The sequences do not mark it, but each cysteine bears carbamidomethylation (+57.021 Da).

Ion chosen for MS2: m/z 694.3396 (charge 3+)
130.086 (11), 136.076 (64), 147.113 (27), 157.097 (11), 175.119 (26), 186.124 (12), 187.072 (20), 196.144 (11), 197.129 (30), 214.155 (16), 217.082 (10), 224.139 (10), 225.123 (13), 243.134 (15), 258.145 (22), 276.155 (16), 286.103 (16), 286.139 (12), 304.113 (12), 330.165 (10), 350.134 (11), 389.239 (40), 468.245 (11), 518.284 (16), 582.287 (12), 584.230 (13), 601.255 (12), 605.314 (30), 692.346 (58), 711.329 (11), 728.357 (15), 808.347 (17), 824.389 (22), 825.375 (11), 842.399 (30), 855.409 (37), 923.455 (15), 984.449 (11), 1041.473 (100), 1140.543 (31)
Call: QLKDNENVVGEYSSELEK
Certainty: confident, 99%
PTMs: none | Chemical formula: C88H141N23O35 | Calculated monoisotopic mass: 2079.9960 Da | Mass error: +0.4 ppm | Explained intensity: 86% | Cleavages seen: 12 of 17 | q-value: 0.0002 | Source protein: Fibrinogen beta chain (FGB, F6PH38) | Taxon: Equus caballus | Neutral mass: 2079.997 Da | Order not shown by the fragments: Q1-E6
Peak labels: y9 at 1041.473 | imm Y at 136.076 | y6 at 692.346 | y3 at 389.239 | y7 at 855.409 | y10 at 1140.543 | y5 at 605.314 | b7 at 842.399 | y1 at 147.113 | y2-H2O at 258.145 | b7-H2O at 824.389 | internal GE at 187.072 | a2 at 214.155 | internal SSE-H2O at 286.103 | y4 at 518.284 | y2 at 276.155 | b6 at 728.357 | internal EL at 243.134 | b8-H2O at 923.455 | b2-NH3 at 225.123 | b5-NH3 at 582.287 | internal VGE at 286.139 | internal SSE at 304.113 | internal GEY at 350.134 | y1-NH3 at 130.086 | internal VG at 157.097 | b7-NH3 at 825.375 | b6-NH3 at 711.329 | y8 at 984.449 | b4-NH3 at 468.245 | internal SE at 217.082 | internal SEL at 330.165 | b2-H2O at 224.139

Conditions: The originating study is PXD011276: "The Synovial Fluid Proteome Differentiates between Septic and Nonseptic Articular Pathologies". The sample was prepared from Equus caballus. Sample conditions: material: synovial fluid; health: osteochondrosis; extract: ProteoMiner low-abundance protein enrichment, on-bead tryptic digest. The peptides result from digestion with trypsin. Instrument | Q Exactive.